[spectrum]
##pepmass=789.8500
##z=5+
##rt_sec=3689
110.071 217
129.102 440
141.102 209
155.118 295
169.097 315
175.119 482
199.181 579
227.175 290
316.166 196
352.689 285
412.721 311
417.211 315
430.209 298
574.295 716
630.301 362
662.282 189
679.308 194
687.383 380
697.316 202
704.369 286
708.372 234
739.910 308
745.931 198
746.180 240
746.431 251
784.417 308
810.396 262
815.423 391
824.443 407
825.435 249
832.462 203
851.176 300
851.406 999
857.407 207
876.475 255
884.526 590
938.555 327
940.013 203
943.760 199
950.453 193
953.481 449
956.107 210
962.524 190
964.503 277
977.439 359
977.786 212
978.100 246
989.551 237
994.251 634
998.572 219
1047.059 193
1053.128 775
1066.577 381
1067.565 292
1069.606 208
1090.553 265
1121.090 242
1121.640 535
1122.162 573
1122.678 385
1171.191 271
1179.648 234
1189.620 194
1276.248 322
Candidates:
* [Acetyl]-LQPPSGTELPAFNPIVHPSAITQVLLLANPQKEKVR: 0.90
Mods: acetylation on the N-terminus; Theoretical neutral mass: 3944.1888 Da; Matched intensity: 24%; Backbone bonds with an ion: 9 of 35; Protein: ADP-ribosylation factor-binding protein GGA1 (GGA1, Q9UJY5); Taxon: Homo sapiens; Observed mass: 3944.214 Da
Fragment assignments: y_1 = 175.12, y_7 = 884.53, y_8 = 998.57, y_9 = 1069.61, y_19++ = 1053.13, y_20++ = 1121.64, y_21++ = 1171.19, y_23++ = 1276.25, y_23+++ = 851.18, y_27+++ = 994.25, internal PAF = 316.17, internal PAFN = 430.21, immonium H = 110.07

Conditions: The sample originates from Homo sapiens. Proteins were cut into peptides with trypsin. Fragmentation = HCD.